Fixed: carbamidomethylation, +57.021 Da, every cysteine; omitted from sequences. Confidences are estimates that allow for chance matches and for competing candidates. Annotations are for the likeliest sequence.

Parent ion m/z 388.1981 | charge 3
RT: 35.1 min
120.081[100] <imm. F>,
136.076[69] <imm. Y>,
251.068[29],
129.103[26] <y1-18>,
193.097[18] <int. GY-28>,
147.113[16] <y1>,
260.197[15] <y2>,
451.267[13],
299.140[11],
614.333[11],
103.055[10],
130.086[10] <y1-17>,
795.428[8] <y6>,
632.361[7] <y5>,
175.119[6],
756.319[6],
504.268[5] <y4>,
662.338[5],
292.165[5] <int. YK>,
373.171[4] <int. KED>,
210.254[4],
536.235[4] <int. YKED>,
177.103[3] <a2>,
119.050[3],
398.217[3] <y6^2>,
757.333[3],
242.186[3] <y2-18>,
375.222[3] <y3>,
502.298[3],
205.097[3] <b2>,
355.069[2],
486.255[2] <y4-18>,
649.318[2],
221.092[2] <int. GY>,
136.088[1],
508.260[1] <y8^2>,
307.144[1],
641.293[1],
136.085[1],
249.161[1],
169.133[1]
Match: FGYYKEDLK (prob. 99%)
Modifications: none
Elemental formula: C56H79N11O16
Matched intensity: 73%
Source protein: Phosphoglucomutase (pgmA, Q183L5)
Organism: Clostridioides difficile
Stretches of unproven order: none

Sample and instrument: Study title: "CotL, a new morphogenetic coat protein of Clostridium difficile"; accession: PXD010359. Sample source (organism): Clostridioides difficile 630. Sample details: strain: 630; material: spores; extract: total spore proteins, urea 8 M. Proteolytic enzyme: trypsin. Data were collected with HCD fragmentation on Q Exactive HF.